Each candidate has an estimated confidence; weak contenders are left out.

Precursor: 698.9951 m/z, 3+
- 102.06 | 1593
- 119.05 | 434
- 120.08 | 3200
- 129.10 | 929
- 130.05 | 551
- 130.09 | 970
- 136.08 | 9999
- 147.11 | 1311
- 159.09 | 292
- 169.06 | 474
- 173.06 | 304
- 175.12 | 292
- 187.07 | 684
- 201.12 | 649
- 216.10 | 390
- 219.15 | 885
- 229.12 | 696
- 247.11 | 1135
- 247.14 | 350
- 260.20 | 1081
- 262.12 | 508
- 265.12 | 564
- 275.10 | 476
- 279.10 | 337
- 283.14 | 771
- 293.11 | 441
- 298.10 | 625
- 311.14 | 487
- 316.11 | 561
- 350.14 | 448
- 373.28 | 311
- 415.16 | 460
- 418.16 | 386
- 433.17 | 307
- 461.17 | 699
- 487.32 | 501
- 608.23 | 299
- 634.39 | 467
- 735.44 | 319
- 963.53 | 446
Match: EGEYFVEYDGGNTFNILK
Match probability: 99%
Modified residues: none | Elemental formula: C96H135N21O32 | Monoisotopic mass: 2093.9582 Da | Mass error: +2.5 ppm | Share of listed intensity explained: 89% | Backbone bonds with an ion: 9 of 17 | From protein: Alpha-2u globulin (Q9JJI0) | Residues: 96-113 | Organism: Rattus norvegicus | Measured neutral mass: 2093.963 Da | Order taken from the database: E1-G2, Y4-D9, G10-N12
Matched peaks: 147.11 [y1] | 260.20 [y2] | 373.28 [y3] | 487.32 [y4] | 634.39 [y5] | 735.44 [y6] | 963.53 [y9] | 187.07 [b2] | 316.11 [b3] | 129.10 [y1-H2O] | 130.09 [y1-NH3] | 169.06 [b2-H2O] | 298.10 [b3-H2O] | 461.17 [b4-H2O] | 608.23 [b5-H2O] | 102.06 [a1] | 173.06 [int(DG)] | 201.12 [int(VE-CO)] | 216.10 [int(NT)] | 219.15 [int(FV-CO)] | 229.12 [int(VE)] | 247.14 [int(FV)] | 262.12 [int(FN)] | 265.12 [int(EY-CO)] | 275.10 [int(EY-H2O)] | 279.10 [int(YD)] | 283.14 [int(YF-CO)] | 293.11 [int(EY)] | 311.14 [int(YF)] | 350.14 [int(GEY)] | 120.08 [immonium F] | 136.08 [immonium Y]

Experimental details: The sample was sourced from Rattus norvegicus. Scent marks, urine or clitoral gland extracts diluted in 25 mM ammonium bicarbonate, in-solution trypsin digestion; nanoLC C18 (50 cm) 3-40% acetonitrile gradient, Q Exactive or Q Exactive HF, DDA top-10 HCD, label-free quantification. Sample conditions: method: nanoLC-MS/MS, data-dependent acquisition, label-free. The peptides come from proteins digested with trypsin.